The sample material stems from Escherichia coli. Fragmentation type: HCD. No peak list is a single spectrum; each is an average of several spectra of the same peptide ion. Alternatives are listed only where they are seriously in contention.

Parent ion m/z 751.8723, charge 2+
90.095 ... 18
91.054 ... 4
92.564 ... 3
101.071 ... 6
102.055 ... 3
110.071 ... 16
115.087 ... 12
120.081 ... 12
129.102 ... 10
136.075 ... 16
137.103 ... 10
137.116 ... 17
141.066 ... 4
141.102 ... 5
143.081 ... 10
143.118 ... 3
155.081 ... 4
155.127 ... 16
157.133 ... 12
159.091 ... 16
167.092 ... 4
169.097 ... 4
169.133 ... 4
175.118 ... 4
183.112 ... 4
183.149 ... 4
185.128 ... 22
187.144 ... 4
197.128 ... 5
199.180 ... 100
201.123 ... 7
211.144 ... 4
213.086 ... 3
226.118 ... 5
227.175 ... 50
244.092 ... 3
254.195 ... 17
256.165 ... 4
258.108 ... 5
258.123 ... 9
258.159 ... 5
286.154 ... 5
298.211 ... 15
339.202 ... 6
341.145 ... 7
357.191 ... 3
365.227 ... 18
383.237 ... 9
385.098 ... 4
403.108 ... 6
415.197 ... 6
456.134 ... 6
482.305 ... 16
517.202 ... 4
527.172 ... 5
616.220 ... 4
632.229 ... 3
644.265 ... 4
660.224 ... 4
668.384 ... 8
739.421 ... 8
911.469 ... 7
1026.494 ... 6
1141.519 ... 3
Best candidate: IIAADN[Deamidated]GDAWVEVK[Deamidated]
Assignment confidence: 60%
Next best: none found
Ions assigned: 199.180 = a2, 227.175 = b2, 159.091 = immonium W, 298.211 = b3, 403.108 = internal-DN[Deamidated]GD, 415.197 = y7-H2O^2+, 258.108 = internal-AAD, 256.165 = internal-IAA, 102.055 = immonium E, 357.191 = internal-AWV, 244.092 = internal-GDA